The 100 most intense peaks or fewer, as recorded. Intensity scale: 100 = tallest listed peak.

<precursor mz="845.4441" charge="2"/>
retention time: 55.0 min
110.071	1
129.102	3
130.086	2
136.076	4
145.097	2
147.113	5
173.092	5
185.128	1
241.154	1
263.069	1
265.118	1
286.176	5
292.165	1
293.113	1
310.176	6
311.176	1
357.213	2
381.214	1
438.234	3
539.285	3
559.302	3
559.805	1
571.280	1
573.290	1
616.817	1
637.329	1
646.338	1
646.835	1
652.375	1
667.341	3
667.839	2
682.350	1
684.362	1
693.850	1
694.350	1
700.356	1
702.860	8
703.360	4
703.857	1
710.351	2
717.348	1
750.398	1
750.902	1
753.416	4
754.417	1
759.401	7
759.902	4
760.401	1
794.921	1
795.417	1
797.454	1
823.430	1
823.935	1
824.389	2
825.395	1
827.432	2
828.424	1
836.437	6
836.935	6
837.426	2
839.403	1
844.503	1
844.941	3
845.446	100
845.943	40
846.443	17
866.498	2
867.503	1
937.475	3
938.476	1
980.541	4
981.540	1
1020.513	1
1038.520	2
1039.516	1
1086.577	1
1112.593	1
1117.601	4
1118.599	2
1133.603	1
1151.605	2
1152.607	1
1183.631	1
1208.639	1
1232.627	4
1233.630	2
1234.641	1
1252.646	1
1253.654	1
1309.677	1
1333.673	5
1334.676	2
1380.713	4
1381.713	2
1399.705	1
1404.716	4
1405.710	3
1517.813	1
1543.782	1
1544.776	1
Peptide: TAIATDHNITLTGAYK (firm)
Calculated monoisotopic mass: 1688.8733 Da
Intensity explained: 92%
Cleavages seen: 15 of 15
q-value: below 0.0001
Observed mass: 1688.874 Da
Matched peaks: 147.11: y1; 310.18: y2; 381.21: y3; 438.23: y4; 539.29: y5; 753.42: y7; 866.50: y8; 980.54: y9; 1117.60: y10; 559.30: y10²⁺; 1232.63: y11; 616.82: y11²⁺; 1333.67: y12; 667.34: y12²⁺; 1404.72: y13; 702.86: y13²⁺; 759.40: y14²⁺; 794.92: y15²⁺; 173.09: b2; 286.18: b3; 357.21: b4; 573.29: b6; 710.35: b7; 824.39: b8; 937.48: b9; 1038.52: b10; 1151.61: b11; 1252.65: b12; 1309.68: b13; 1380.71: b14; 1543.78: b15; 129.10: y1-H2O; 130.09: y1-NH3; 292.17: y2-H2O; 693.85: y13-H2O²⁺; 750.40: y14-H2O²⁺; 1020.51: b10-H2O; 1133.60: b11-H2O; 646.34: b13-H2O²⁺; 682.35: b14-NH3²⁺; 145.10: a2; 836.44: parent-H2O²⁺; 845.45: parent²⁺; 185.13: int. AI; 110.07: imm. H; 136.08: imm. Y; 559.81: y10²⁺ isotope; 646.84: b13-H2O²⁺ isotope; 667.84: y12²⁺ isotope; 694.35: y13-H2O²⁺ isotope; 703.36: y13²⁺ isotope; 703.86: y13²⁺ 2nd isotope; 750.90: y14-H2O²⁺ isotope; 754.42: y7 isotope; 759.90: y14²⁺ isotope; 760.40: y14²⁺ 2nd isotope; 795.42: y15²⁺ isotope; 825.40: b8 isotope; 836.94: parent-H2O²⁺ isotope; 845.94: parent²⁺ isotope; 846.44: parent²⁺ 2nd isotope; 867.50: y8 isotope; 938.48: b9 isotope; 981.54: y9 isotope; 1039.52: b10 isotope; 1118.60: y10 isotope; 1152.61: b11 isotope; 1233.63: y11 isotope; 1234.64: y11 2nd isotope; 1253.65: b12 isotope; 1334.68: y12 isotope; 1381.71: b14 isotope; 1405.71: y13 isotope; 1544.78: b15 isotope

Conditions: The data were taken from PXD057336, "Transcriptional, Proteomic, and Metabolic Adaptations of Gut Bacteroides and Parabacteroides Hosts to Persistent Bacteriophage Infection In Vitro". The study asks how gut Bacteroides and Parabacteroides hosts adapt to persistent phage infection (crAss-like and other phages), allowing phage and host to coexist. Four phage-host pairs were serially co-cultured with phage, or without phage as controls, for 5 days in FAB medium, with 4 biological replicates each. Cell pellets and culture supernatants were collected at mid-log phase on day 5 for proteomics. enzyme=trypsin. The peptide ions were fragmented by HCD; the mass spectrometer was Orbitrap Exploris 480.